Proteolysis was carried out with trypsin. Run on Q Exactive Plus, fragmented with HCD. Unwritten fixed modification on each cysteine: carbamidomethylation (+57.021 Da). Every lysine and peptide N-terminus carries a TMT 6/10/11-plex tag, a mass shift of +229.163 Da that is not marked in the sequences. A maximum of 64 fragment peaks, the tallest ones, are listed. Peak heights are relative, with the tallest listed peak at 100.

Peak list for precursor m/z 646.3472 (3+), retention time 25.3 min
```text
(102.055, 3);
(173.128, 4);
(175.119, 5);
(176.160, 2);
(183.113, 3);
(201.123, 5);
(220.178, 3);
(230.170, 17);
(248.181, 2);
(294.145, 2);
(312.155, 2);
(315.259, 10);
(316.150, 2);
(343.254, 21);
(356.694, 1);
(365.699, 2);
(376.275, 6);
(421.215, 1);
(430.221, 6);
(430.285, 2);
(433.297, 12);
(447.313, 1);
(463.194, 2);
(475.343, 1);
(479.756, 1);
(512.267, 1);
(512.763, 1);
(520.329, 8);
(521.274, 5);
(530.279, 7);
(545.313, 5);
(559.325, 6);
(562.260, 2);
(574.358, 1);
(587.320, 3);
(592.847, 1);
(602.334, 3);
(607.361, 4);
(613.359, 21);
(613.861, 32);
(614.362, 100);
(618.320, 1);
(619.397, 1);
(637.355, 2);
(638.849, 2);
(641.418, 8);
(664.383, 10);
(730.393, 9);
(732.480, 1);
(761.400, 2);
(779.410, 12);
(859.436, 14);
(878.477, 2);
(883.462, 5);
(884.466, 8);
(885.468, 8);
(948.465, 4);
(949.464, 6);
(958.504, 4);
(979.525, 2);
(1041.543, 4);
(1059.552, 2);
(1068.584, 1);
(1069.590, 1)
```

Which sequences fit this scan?
SLDGQEVTVDGSSGK
Assignment confidence: near certain, 98%

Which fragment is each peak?
m/z 376.275: y1
m/z 433.297: y2
m/z 520.329: y3
m/z 607.361: y4
m/z 664.383: y5
m/z 779.410: y6
m/z 878.477: y7
m/z 979.525: y8
m/z 430.285: b2
m/z 545.313: b3
m/z 602.334: b4
m/z 730.393: b5
m/z 859.436: b6
m/z 958.504: b7
m/z 1059.552: b8
m/z 761.400: y6-H2O
m/z 1041.543: b8-H2O
m/z 316.150: internal TVD
m/z 102.055: imm E
m/z 230.170: whole tag

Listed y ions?
y1, y2, y3, y4, y5, y6, y7 and y8.

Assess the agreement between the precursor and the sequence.
By calculation the m/z is 646.3458, which means an error of +2.2 ppm.

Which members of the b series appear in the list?
b2, b3, b4, b5, b6, b7 and b8.